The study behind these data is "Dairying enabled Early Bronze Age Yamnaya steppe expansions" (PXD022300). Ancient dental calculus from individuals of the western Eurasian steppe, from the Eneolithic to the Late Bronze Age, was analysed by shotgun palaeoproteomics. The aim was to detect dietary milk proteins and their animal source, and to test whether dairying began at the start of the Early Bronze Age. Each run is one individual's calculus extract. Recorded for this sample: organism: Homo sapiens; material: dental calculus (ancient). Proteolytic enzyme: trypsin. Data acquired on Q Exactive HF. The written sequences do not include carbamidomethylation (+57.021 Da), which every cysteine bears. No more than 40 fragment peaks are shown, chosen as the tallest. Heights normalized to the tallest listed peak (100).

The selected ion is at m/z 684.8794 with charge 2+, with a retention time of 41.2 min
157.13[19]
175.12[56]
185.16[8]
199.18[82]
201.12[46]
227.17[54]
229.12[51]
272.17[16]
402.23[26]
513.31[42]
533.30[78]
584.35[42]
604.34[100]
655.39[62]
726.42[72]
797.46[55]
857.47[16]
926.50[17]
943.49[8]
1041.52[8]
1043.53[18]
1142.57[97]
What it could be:
  ILTDEAAAAGLAPR (confidence 99%)
Mods: none | Share of listed intensity explained: 62% | Observed mass: 1367.744 Da
Fragment assignments: y1 +R = 175.12, y2 +P = 272.17, y5 +GLA = 513.31, y6 +A = 584.35, y7 +A = 655.39, y8 +A = 726.42, y9 +A = 797.46, y10 +E = 926.50, y11 +D = 1041.52, y12 +T = 1142.57, b2 +IL = 227.17, a2 = 199.18